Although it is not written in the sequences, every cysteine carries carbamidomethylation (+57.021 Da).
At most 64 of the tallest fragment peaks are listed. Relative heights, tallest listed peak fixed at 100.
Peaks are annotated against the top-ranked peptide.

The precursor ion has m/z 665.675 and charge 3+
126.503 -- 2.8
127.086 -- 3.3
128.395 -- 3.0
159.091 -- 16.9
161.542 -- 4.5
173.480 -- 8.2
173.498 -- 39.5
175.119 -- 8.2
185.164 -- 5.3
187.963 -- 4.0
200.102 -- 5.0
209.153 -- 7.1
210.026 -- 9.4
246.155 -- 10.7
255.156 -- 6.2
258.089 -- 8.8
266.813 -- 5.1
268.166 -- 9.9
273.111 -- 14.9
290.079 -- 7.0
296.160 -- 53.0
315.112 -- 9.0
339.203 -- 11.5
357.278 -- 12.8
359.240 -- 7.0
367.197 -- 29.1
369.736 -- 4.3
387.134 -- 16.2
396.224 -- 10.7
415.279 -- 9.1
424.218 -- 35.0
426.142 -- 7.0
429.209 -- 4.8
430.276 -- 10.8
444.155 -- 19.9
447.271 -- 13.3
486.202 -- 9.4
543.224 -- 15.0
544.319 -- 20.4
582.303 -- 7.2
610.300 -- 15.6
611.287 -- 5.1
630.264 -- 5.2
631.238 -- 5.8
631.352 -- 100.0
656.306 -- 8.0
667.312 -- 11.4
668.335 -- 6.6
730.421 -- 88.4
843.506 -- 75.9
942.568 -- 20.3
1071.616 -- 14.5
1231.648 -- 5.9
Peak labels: 175.119 = y1, 246.155 = y2, 359.240 = y3, 430.276 = y4, 544.319 = y5, 631.352 = y6, 730.421 = y7, 843.506 = y8, 942.568 = y9, 1071.616 = y10, 1231.648 = y11, 296.160 = b3, 367.197 = b4, 424.218 = b5, 610.300 = b6, 667.312 = b7, 268.166 = a3, 339.203 = a4, 396.224 = a5, 582.303 = a6, 200.102 = internal AAG, 258.089 = internal PC, 290.079 = internal CE, 315.112 = internal GPC, 387.134 = internal PCE, 444.155 = internal GPCE, 486.202 = internal PCEV, 159.091 = imm(W)
Candidate: [Gln->pyro-Glu]-QLAAGWGPCEVLVSNALAR (0.99)
Formula: C88H139N25O26S
Share of listed intensity explained: 75%
Bonds covered: 16 of 18
From protein: Lysosomal alpha-mannosidase (Man2b1, O09159)
Protein positions: 464-482
Order not shown by the fragments: Q1-A3

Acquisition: Sampled organism(s): Mus musculus. Digestion protease: trypsin. Data were collected with HCD fragmentation on Orbitrap Fusion Lumos.